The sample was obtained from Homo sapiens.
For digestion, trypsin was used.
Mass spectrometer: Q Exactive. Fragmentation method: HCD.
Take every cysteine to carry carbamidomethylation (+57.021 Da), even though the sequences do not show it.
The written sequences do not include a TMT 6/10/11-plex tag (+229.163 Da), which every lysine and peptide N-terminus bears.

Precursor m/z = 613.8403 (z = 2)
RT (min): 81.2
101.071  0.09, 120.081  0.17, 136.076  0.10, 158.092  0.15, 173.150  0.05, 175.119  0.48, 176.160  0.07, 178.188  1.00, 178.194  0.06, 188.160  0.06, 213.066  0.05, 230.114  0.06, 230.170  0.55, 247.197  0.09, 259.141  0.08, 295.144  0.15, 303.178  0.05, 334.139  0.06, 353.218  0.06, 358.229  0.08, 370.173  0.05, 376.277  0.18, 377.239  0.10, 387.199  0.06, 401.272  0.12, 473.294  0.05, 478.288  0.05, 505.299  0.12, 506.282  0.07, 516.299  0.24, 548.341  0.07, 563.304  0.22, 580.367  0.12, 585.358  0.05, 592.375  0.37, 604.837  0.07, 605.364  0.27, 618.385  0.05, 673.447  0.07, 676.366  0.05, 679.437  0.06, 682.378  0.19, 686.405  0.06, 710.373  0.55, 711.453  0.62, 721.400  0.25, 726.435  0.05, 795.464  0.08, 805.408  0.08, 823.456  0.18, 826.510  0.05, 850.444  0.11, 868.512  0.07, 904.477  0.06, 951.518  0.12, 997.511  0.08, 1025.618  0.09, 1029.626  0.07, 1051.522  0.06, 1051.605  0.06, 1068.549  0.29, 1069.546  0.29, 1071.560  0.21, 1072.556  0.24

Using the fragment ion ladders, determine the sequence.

The precursor appears at m/z 613.8403 with charge 2+; its neutral mass is 1225.666 Da.

y series, reading in from the C-terminus, initial value water plus a proton (19.018):
y1 175.119: +156.101 = R
y? 721.400: +546.281 = unidentified residues
y? 850.444: +129.044 = E
Subtract the last y ion from the whole peptide (MH+): 376.23 = F with the terminal +229.16

b series, N-terminal residue first, counted from a proton (1.007):
b1 377.239: +376.232 = F with the terminal +229.16
b2 506.282: +129.043 = E
b3 563.304: +57.022 = G
b4 710.373: +147.069 = F
b5 823.456: +113.083 = L/I
b6 951.518: +128.062 = Q
Subtract the last b ion from the whole peptide (MH+, less water): 257.14 = a gap consistent with R + T

Given the precursor mass, the b ion at 951.518 and the y ion at 175.119 break bonds that are 101.04 apart: T

The matching peptide is FEGFIQTR; 1225.666 Da is its calculated mass. Note that the steps do not separate L from I.

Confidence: almost certain, 99%
Fragment ions: b4+ at 710.373, tag ion at 230.170, y1+ at 175.119, y6+ at 721.400, b3+ at 563.304, a4+ at 682.378, b5+ at 823.456, immonium F at 120.081, y1-NH3+ at 158.092, b6+ at 951.518, y7+ at 850.444, b1+ at 377.239, immonium Q at 101.071, a5+ at 795.464, y2-NH3+ at 259.141, parent-H2O++ at 604.837, b2+ at 506.282, y3-NH3+ at 387.199, internal EGF at 334.139, a2+ at 478.288